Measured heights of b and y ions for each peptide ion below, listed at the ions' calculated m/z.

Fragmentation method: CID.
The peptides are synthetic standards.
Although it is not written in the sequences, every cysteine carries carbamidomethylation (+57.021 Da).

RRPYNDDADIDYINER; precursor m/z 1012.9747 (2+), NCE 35
313.210, 1 (b2);
418.204, 1 (y3);
531.289, 3 (y4);
666.302, 3 (b11(2+));
687.369, 10 (b5);
694.352, 100 (y5);
802.395, 51 (b6);
804.376, 4 (b13(2+));
809.379, 4 (y6);
917.422, 30 (b7);
922.463, 60 (y7);
925.919, 21 (b15(2+));
934.924, 34 (y15(2+));
988.460, 5 (b8);
1037.490, 3 (y8);
1103.486, 29 (b9);
1108.527, 44 (y9);
1223.554, 62 (y10);
1331.597, 36 (b11);
1338.581, 4 (y11);
1712.740, 7 (y14);
1721.788, 3 (b14);
1850.830, 12 (b15)

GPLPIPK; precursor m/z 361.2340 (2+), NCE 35
147.113, 3 (y1);
155.081, 32 (b2);
244.166, 36 (y2);
268.166, 46 (b3);
284.197, 11 (y5(2+));
332.723, 8 (y6(2+));
365.218, 1 (b4);
454.302, 100 (y4);
478.302, 25 (b5);
567.386, 36 (y5);
575.355, 4 (b6)

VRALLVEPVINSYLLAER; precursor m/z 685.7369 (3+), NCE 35
256.177, 1 (b2);
304.162, 23 (y2);
326.729, 6 (b6(2+));
327.214, 3 (b3);
375.199, 71 (y3);
382.719, 2 (y6(2+));
391.250, 10 (b7(2+));
426.235, 3 (y7(2+));
439.777, 20 (b8(2+));
440.298, 13 (b4);
483.256, 13 (y8(2+));
488.283, 63 (y4);
489.311, 45 (b9(2+));
539.798, 21 (y9(2+));
545.853, 84 (b10(2+));
553.382, 20 (b5);
589.332, 8 (y10(2+));
601.367, 71 (y5);
602.874, 47 (b11(2+));
637.859, 78 (y11(2+));
646.390, 59 (b12(2+));
652.450, 52 (b6);
702.380, 21 (y12(2+));
727.922, 56 (b13(2+));
751.914, 8 (y13(2+));
764.430, 44 (y6);
781.493, 96 (b7);
784.464, 79 (b14(2+));
808.456, 3 (y14(2+));
841.006, 100 (b15(2+));
851.462, 37 (y7);
864.998, 4 (y15(2+));
876.525, 60 (b16(2+));
878.546, 5 (b8);
900.517, 2 (y16(2+));
941.046, 33 (b17(2+));
965.505, 66 (y8);
977.614, 48 (b9);
978.568, 31 (y17(2+));
1078.589, 22 (y9);
1090.698, 11 (b10);
1177.658, 3 (y10);
1204.741, 4 (b11);
1274.710, 6 (y11)